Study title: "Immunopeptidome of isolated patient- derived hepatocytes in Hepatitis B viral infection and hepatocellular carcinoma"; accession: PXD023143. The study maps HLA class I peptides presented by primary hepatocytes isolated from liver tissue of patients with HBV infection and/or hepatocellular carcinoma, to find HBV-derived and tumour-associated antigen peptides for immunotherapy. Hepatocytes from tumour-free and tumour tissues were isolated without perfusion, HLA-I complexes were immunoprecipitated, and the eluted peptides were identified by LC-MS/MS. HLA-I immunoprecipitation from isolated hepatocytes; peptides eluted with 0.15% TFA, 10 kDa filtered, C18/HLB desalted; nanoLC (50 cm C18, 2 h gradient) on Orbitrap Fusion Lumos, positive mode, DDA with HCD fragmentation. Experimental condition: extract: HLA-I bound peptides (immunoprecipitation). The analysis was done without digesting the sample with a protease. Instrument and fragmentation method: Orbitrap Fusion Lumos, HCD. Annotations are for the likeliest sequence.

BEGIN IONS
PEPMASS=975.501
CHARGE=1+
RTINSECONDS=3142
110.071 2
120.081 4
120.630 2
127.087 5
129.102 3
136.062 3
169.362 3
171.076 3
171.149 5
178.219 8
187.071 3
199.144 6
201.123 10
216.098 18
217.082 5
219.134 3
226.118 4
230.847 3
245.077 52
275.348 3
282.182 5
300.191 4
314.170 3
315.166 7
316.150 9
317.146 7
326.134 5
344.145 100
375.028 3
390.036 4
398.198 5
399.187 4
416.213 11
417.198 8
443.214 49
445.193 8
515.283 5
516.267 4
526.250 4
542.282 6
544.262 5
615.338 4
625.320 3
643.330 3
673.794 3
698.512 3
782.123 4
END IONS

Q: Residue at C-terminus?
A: Valine, written V.

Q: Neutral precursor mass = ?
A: Neutral mass = 1 × (m/z − 1.00728) = 974.494 Da.

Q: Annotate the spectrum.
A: 219.134 (y2); 245.077 (b2); 344.145 (b3); 443.214 (b4); 542.282 (b5); 643.330 (b6); 201.123 (y2-H2O); 315.166 (y3-H2O); 416.213 (y4-H2O); 417.198 (y4-NH3); 515.283 (y5-H2O); 516.267 (y5-NH3); 615.338 (y6-NH3); 625.320 (b6-H2O); 217.082 (a2); 316.150 (a3); 171.149 (int. VV-CO); 199.144 (int. VV); 216.098 (int. TN); 282.182 (int. VVT-H2O); 300.191 (int. VVT); 317.146 (int. TNT)

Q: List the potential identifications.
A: DEVVVTNTV [confident, 99%]

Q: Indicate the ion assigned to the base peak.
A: m/z 344.145: b3, the first 3 residues (DEV), charge 1+.

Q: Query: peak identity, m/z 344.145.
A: Identity of m/z 344.145: b3 - the first 3 residues (DEV), charge 1+.